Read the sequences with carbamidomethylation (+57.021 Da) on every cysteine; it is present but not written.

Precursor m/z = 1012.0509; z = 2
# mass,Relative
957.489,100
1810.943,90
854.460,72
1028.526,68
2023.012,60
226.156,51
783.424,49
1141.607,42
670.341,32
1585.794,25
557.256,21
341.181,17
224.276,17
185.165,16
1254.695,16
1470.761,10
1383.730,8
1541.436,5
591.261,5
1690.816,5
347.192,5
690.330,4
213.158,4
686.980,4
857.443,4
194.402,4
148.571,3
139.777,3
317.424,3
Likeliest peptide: LVPKDSELLAPVAVEDAEK
ID confidence: secure, 99%
Close rivals: none in contention
Modifications: none | Calculated mass: 2022.0885 Da | Error: -0.6 ppm | Matched intensity: 70% | Bond coverage: 12 of 18 | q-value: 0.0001 | Source protein: Small ribosomal subunit protein eS4 (rps4e, A0A060HNA0) | Position in protein: 101-119 | Order not shown by the fragments: L1-V2, P11-A13, E15-D16, A17-K19
Peak identities:
- y9, 957.489
- y17, 1810.943
- y10, 1028.526
- internal PK, 226.156
- y11, 1141.607
- internal PKDSEL, 670.341
- y15, 1585.794
- internal PKDSE, 557.256
- internal PKD, 341.181
- a2, 185.165
- y12, 1254.695
- y14, 1470.761
- y13, 1383.730
- y5, 591.261
- y3, 347.192
- y6, 690.330
- b2, 213.158
- y16^2, 857.443

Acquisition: The sample comes from Nitrososphaera viennensis EN76. Experimental condition: strain: EN76; material: cells; treatment: copper limitation (TETA chelator); time: 13 days; extract: TRIzol protein extract. Proteins were subjected to digestion with trypsin. The experiment used Q Exactive Plus as its mass spectrometer. Peaks come from MaxQuant's processed lists, in which most multiply charged fragments are given as 1+.